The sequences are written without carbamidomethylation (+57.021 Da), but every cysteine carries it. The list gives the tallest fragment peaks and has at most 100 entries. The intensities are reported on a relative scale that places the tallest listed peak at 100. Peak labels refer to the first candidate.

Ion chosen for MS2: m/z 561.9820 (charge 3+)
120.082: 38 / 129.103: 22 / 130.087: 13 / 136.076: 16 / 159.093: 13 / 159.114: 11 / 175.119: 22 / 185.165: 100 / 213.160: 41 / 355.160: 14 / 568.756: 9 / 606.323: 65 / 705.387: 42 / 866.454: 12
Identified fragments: y1 +R at 175.12, y6 at 606.32, y7 +V at 705.39, b2 +VL at 213.16, b9 at 866.45, a2 at 185.17, int(PEGA) at 355.16
Top hit: VLADLPEGAIVGTSSVR (good, 90%)
Monoisotopic mass: 1682.9203 Da; Error: +2.3 ppm; Matched intensity: 71%; Backbone bonds with an ion: 5 of 16; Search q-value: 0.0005; Source protein: Porphobilinogen deaminase (SMACR_07975, A0A8S8ZMP3); Location: 124-140; Taxon: Sordaria macrospora; Precursor neutral mass: 1682.924 Da; Stretches of unproven order: V1-L2, A3-A9, G12-V16

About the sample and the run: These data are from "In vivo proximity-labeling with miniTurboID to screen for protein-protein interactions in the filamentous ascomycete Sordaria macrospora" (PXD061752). The sample analysed here came from Sordaria macrospora. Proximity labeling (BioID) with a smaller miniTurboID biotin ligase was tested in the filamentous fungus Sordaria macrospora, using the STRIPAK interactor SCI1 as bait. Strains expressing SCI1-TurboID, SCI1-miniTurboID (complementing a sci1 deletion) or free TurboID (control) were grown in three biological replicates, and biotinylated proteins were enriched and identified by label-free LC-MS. Sample conditions: material: mycelium, biotin affinity-enriched proteins; medium: Biomalt maize medium. Proteolysis was carried out with trypsin. The measurements were made on Q Exactive HF. Fragment peaks have been charge-reduced to 1+ wherever their charge could be determined.